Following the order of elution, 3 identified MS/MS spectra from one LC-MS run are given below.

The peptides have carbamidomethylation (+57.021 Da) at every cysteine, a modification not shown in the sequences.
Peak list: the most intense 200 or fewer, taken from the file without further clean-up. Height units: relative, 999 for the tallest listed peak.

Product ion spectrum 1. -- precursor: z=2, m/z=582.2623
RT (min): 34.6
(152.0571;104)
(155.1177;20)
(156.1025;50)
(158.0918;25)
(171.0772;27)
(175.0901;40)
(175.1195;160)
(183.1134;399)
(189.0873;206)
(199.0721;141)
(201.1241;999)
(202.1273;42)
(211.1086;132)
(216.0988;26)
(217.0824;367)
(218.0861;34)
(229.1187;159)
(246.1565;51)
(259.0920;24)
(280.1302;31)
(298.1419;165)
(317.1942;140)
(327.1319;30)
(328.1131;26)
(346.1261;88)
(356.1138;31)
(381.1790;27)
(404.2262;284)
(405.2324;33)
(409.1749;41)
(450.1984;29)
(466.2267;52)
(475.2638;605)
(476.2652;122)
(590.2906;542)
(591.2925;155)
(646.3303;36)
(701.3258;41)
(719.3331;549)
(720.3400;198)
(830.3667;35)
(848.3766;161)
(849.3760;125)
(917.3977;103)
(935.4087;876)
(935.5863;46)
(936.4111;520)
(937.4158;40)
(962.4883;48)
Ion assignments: 175.1195 is y1+ +R, 246.1565 is y2+ +A, 317.1942 is y3+ +A, 404.2262 is y4+ +S, 475.2638 is y5+ +A, 590.2906 is y6+ +D, 719.3331 is y7+ +E, 848.3766 is y8+ +E, 935.4087 is y9+ +S, 229.1187 is b2+ +EV, 158.0918 is y1-NH3+, 701.3258 is y7-H2O+, 830.3667 is y8-H2O+, 917.3977 is y9-H2O+, 211.1086 is b2-H2O+, 298.1419 is b3-H2O+, 201.1241 is a2+, 189.0873 is internal SE-CO, 199.0721 is internal SE-H2O, 217.0824 is internal SE, 259.0920 is internal EE, 328.1131 is internal SEE-H2O, 346.1261 is internal SEE, 202.1273 is a2+ isotope, 218.0861 is internal SE isotope, 405.2324 is y4+ isotope, 476.2652 is y5+ isotope, 591.2925 is y6+ isotope, 720.3400 is y7+ isotope, 849.3760 is y8+ isotope, 936.4111 is y9+ isotope, 937.4158 is y9+ 2nd isotope
Proposed sequence: EVSEEDASAAR, probability 0.99
Monoisotopic mass: 1162.5102 Da | Error: -0.1 ppm | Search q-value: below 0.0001

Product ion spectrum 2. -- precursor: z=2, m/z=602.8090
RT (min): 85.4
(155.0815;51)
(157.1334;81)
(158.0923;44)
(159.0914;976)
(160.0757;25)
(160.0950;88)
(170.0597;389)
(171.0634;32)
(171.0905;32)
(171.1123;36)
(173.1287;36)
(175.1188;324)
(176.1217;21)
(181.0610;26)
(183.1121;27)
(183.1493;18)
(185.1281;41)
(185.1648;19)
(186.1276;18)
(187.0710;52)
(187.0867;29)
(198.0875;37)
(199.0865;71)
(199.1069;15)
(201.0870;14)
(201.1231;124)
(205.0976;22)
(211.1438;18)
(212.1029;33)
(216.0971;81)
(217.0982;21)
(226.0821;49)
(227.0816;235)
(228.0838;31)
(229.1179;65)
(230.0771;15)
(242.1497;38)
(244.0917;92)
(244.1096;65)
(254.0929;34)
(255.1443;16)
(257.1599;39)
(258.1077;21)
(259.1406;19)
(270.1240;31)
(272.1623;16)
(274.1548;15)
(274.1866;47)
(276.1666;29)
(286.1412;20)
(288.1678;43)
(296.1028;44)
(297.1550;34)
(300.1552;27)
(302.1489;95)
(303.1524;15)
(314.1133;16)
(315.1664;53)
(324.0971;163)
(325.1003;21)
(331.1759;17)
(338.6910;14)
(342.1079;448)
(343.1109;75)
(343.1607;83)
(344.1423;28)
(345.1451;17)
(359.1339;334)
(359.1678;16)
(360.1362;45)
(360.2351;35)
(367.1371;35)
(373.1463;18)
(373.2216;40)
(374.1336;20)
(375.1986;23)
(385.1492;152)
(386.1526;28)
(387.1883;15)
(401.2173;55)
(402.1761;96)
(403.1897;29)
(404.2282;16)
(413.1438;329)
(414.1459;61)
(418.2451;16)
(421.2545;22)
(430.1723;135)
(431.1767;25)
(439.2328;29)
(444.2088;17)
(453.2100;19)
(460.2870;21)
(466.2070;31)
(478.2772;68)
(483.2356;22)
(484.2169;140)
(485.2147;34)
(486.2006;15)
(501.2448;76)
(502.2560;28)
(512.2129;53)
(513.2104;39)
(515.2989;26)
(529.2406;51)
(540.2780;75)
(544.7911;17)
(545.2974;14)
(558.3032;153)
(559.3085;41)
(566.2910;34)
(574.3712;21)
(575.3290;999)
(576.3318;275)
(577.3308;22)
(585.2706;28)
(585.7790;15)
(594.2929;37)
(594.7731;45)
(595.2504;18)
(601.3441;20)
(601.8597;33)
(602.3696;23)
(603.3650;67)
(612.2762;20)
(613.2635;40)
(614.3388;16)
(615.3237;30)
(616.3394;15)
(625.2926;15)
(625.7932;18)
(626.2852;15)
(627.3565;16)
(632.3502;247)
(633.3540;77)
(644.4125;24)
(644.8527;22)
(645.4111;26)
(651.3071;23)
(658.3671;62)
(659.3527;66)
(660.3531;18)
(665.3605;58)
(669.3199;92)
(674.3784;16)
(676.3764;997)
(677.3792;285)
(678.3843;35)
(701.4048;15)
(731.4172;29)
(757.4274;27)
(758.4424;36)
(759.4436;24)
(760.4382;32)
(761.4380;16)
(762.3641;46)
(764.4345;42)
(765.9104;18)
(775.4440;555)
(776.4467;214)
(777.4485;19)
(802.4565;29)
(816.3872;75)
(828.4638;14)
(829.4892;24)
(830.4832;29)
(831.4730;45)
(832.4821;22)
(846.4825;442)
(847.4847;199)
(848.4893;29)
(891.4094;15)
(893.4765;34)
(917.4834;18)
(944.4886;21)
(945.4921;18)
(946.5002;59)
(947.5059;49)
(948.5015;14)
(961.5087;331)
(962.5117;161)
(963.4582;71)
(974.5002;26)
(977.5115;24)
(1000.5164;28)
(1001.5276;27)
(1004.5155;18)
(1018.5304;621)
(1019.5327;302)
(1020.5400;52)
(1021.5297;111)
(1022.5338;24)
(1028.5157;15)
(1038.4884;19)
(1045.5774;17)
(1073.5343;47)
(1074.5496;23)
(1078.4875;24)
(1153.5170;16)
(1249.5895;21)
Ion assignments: 175.1188 is y1+ +R, 274.1866 is y2+ +V, 421.2545 is y3+ +F, 478.2772 is y4+ +G, 575.3290 is y5+ +P, 288.1678 is y5++, 676.3764 is y6+ +T, 338.6910 is y6++, 775.4440 is y7+ +V, 846.4825 is y8+ +A, 961.5087 is y9+ +D, 1018.5304 is y10+ +G, 244.1096 is b2+ +WG, 359.1339 is b3+ +D, 430.1723 is b4+ +A, 529.2406 is b5+ +V, 158.0923 is y1-NH3+, 257.1599 is y2-NH3+, 404.2282 is y3-NH3+, 558.3032 is y5-NH3+, 658.3671 is y6-H2O+, 659.3527 is y6-NH3+, 757.4274 is y7-H2O+, 828.4638 is y8-H2O+, 944.4886 is y9-NH3+, 1000.5164 is y10-H2O+, 612.2762 is b6-H2O+, 402.1761 is a4+, 501.2448 is a5+, 594.2929 is prec-NH3++, 155.0815 is internal PG, 171.1123 is internal AV, 173.1287 is internal VT-CO, 183.1121 is internal VT-H2O, 187.0710 is internal DA, 199.1069 is internal TP, 201.1231 is internal VT, 205.0976 is internal GF, 244.0917 is internal GDA, 272.1623 is internal AVT, 286.1412 is internal DAV, 302.1489 is internal PGF, 343.1607 is internal GDAV, 387.1883 is internal DAVT, 401.2173 is internal PGFV, 159.0914 is immonium W, 160.0950 is immonium W isotope, 176.1217 is y1+ isotope, 303.1524 is internal PGF isotope, 360.1362 is b3+ isotope, 431.1767 is b4+ isotope, 559.3085 is y5-NH3+ isotope, 576.3318 is y5+ isotope, 577.3308 is y5+ 2nd isotope, 660.3531 is y6-NH3+ isotope, 677.3792 is y6+ isotope, 678.3843 is y6+ 2nd isotope, 776.4467 is y7+ isotope, 777.4485 is y7+ 2nd isotope, 847.4847 is y8+ isotope, 848.4893 is y8+ 2nd isotope, 945.4921 is y9-NH3+ isotope, 962.5117 is y9+ isotope, 1001.5276 is y10-H2O+ isotope, 1019.5327 is y10+ isotope, 1020.5400 is y10+ 2nd isotope
Proposed sequence: WGDAVTPGFVR, probability 0.99
Monoisotopic mass: 1203.6037 Da | Error: -0.2 ppm | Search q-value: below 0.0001

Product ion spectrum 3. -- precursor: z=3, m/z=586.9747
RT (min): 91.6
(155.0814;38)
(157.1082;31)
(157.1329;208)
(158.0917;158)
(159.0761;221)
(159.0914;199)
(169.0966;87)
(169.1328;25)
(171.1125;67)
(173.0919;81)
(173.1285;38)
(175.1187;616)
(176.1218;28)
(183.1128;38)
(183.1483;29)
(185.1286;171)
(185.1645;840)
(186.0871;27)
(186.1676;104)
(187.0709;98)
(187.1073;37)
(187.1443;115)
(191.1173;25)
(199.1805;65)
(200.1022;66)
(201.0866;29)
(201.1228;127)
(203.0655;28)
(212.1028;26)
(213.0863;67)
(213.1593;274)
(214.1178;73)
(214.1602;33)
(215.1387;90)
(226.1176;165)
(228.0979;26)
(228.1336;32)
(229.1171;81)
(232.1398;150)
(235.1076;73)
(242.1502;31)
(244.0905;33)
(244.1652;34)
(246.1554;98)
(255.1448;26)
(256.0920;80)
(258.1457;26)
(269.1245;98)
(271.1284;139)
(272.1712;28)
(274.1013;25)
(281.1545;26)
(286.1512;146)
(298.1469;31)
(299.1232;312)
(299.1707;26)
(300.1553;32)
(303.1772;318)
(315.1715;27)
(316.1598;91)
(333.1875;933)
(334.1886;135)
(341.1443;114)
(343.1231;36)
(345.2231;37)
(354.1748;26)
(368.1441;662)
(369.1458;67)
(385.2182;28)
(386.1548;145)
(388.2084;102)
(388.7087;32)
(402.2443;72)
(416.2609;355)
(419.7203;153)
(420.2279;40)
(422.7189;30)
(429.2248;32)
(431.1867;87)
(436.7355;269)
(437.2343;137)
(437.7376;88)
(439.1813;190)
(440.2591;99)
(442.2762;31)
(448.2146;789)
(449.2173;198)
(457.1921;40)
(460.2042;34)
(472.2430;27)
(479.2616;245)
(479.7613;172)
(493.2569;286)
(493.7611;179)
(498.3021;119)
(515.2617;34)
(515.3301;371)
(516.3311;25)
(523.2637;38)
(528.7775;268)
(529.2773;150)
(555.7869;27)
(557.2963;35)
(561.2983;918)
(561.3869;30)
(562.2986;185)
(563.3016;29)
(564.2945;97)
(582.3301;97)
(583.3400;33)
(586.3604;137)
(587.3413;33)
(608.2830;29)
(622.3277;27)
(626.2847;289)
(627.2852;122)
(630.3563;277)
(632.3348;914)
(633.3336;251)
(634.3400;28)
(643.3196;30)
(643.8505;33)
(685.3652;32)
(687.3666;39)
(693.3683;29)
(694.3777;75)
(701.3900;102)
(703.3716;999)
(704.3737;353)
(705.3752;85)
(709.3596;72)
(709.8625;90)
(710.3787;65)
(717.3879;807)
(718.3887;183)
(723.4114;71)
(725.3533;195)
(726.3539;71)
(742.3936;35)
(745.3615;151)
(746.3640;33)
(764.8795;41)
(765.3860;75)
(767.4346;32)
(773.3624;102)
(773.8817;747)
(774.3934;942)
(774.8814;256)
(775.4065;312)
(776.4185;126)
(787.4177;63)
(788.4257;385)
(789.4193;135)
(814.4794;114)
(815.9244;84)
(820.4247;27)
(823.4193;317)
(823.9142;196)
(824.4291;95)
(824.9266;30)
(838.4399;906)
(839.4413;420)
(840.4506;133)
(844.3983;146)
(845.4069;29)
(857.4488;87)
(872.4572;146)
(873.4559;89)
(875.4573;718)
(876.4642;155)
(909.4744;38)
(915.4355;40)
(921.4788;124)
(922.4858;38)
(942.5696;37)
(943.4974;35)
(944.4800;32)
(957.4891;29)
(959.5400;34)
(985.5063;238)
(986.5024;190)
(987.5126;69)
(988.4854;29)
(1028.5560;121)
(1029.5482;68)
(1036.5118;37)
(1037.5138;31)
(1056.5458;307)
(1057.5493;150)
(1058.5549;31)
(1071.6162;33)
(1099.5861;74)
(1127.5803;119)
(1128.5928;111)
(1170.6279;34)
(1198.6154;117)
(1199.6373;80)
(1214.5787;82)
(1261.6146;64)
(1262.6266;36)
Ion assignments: 175.1187 is y1+ +R, 246.1554 is y2+ +A, 333.1875 is y3+ +S, 448.2146 is y4+ +D, 561.2983 is y5+ +L, 281.1545 is y5++, 632.3348 is y6+ +A, 703.3716 is y7+ +A, 921.4788 is y9+ +FA, 1036.5118 is y10+ +D, 1261.6146 is y12+ +PQ, 709.3596 is y13++ +R, 773.8817 is y14++ +E, 823.4193 is y15++ +V, 213.1593 is b2+ +LV, 498.3021 is b4+ +ER, 723.4114 is b6+ +PQ, 838.4399 is b7+ +D, 419.7203 is b7++, 985.5063 is b8+ +F, 493.2569 is b8++, 1056.5458 is b9+ +A, 528.7775 is b9++, 1127.5803 is b10+ +A, 564.2945 is b10++, 1198.6154 is b11+ +A, 157.1082 is y1-H2O+, 158.0917 is y1-NH3+, 316.1598 is y3-NH3+, 431.1867 is y4-NH3+, 685.3652 is y7-H2O+, 764.8795 is y14-H2O++, 820.4247 is b7-H2O+, 555.7869 is b10-NH3++, 185.1645 is a2+, 1028.5560 is a9+, 1099.5861 is a10+, 1170.6279 is a11+, 157.1329 is internal AL-CO, 159.0761 is internal SA, 185.1286 is internal AL, 201.1228 is internal VE-CO, 203.0655 is internal DS, 214.1178 is internal AAA, 226.1176 is internal PQ, 229.1171 is internal VE, 244.0905 is internal QD, 256.0920 is internal DSA-H2O, 274.1013 is internal DSA, 286.1512 is internal ER, 300.1553 is internal ALD, 341.1443 is internal PQD, 385.2182 is internal VER, 176.1218 is y1+ isotope, 186.1676 is a2+ isotope, 214.1602 is b2+ isotope, 334.1886 is y3+ isotope, 449.2173 is y4+ isotope, 493.7611 is b8++ isotope, 529.2773 is b9++ isotope, 562.2986 is y5+ isotope, 563.3016 is y5+ 2nd isotope, 633.3336 is y6+ isotope, 634.3400 is y6+ 2nd isotope, 704.3737 is y7+ isotope, 705.3752 is y7+ 2nd isotope, 709.8625 is y13++ isotope, 765.3860 is y14-H2O++ isotope, 823.9142 is y15++ isotope, 839.4413 is b7+ isotope, 840.4506 is b7+ 2nd isotope, 922.4858 is y9+ isotope, 986.5024 is b8+ isotope, 987.5126 is b8+ 2nd isotope, 1037.5138 is y10+ isotope, 1057.5493 is b9+ isotope, 1058.5549 is b9+ 2nd isotope, 1128.5928 is b10+ isotope, 1262.6266 is y12+ isotope
Proposed sequence: LVERPQDFAAALDSAR, probability 0.99
Monoisotopic mass: 1757.9060 Da | Error: -2.1 ppm | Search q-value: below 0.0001
Probably co-isolated: MGWTSQEKLDAIVQR/3 at m/z 587.97, with 303.1772 is y2+, 402.2443 is y3+, 515.3301 is y4+, 701.3900 is y6+, 814.4794 is y7+, 942.5696 is y8+, 1071.6162 is y9+

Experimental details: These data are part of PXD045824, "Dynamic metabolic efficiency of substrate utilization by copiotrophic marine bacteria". Organisms in this study: Alteromonas macleodii and Ruegeria pomeroyi DSS-3. The sample: strain: DSS-3; material: cells; medium: acetate. The proteins underwent trypsin digestion. For these measurements the instrument was Orbitrap Fusion.